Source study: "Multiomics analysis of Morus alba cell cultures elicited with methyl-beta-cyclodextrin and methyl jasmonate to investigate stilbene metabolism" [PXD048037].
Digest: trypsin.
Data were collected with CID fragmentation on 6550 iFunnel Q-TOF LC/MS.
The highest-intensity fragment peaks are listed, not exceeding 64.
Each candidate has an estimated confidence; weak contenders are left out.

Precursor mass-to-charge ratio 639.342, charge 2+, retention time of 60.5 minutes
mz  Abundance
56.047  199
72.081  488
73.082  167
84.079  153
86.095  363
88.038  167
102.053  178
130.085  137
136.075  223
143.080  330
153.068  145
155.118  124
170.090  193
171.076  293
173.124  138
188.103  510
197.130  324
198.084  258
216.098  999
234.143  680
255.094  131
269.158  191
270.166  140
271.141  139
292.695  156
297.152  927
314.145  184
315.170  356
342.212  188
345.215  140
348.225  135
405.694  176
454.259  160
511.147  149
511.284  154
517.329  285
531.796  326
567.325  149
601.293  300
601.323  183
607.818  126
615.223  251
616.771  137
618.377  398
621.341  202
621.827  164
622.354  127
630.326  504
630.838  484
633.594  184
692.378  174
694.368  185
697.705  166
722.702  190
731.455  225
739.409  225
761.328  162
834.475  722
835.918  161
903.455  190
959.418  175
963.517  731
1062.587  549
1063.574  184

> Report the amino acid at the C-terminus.
Lysine, symbol K.

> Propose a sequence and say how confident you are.
NTVECITGIISK [near certain]

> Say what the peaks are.
234.143 y(2)
517.329 y(5)
618.377 y(6)
731.455 y(7)
834.475 y(8)
963.517 y(9)
1062.587 y(10)
531.796 y(10)(2+)
216.098 b(2)
315.170 b(3)
130.085 y(1)-NH3
198.084 b(2)-H2O
297.152 b(3)-H2O
188.103 a(2)
630.326 precursor-H2O(2+)
630.838 precursor-NH3(2+)
72.081 immonium V
86.095 immonium L/I

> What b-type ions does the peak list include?
b2 and b3.

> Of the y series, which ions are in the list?
y2, y5, y6, y7, y8, y9 and y10.

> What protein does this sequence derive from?
Ketol-acid reductoisomerase, chloroplastic (L484_027131, W9S915, Morus notabilis), residues 279 to 290; it is shared, with other genes numbering 1.